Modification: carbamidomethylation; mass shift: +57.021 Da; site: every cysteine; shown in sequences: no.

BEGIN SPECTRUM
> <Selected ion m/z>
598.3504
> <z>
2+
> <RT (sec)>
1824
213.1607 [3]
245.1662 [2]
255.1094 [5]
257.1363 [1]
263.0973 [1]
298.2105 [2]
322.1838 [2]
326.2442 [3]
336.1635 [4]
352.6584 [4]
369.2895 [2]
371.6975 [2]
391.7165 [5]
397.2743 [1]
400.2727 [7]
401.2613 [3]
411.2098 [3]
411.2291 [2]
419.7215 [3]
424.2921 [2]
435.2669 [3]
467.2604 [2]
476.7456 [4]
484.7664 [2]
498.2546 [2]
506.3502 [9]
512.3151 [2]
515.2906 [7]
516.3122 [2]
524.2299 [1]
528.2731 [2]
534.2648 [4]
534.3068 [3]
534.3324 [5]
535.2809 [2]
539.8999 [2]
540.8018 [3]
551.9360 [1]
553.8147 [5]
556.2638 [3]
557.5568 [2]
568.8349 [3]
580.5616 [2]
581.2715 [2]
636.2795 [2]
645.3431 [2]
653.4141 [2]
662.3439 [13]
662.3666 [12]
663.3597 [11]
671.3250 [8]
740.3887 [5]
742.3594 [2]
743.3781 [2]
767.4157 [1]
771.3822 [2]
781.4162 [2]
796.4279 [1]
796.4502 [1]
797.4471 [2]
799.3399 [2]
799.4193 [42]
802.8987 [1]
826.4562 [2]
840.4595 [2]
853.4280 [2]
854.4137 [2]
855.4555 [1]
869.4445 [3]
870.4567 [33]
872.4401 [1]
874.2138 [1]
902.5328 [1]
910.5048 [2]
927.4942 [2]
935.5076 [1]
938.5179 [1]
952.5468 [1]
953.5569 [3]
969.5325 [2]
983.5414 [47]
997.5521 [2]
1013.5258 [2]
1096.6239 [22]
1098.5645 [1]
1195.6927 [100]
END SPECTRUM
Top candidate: VLLAHFDRPK 0.99
PTMs: none
Theoretical neutral mass: 1194.6873 Da
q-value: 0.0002
Protein: Phosphoglycerate kinase (pgk, B8H4J9)
Residues: 55-64
Stretches of unproven order: P9-K10
Interpreted peaks: 213.16 -> b2, 298.21 -> int(LLA), 326.24 -> b3, 397.27 -> b4, 400.27 -> y3, 515.29 -> y4, 534.33 -> b5, 556.26 -> int(HFDR), 645.34 -> y5-NH3, 662.37 -> y5, 781.42 -> y6-H2O, 796.43 -> b7, 799.42 -> y6, 853.43 -> y7-NH3, 870.46 -> y7, 935.51 -> b8-NH3, 952.55 -> b8, 983.54 -> y8, 1096.62 -> y9, 1195.69 -> precursor

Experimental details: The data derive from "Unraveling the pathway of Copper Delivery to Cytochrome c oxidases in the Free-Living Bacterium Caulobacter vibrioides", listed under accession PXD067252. Sample organism: Caulobacter vibrioides NA1000. The sample: strain: NA1000; material: whole cells. Digestion: trypsin. The measurements were made on timsTOF Pro.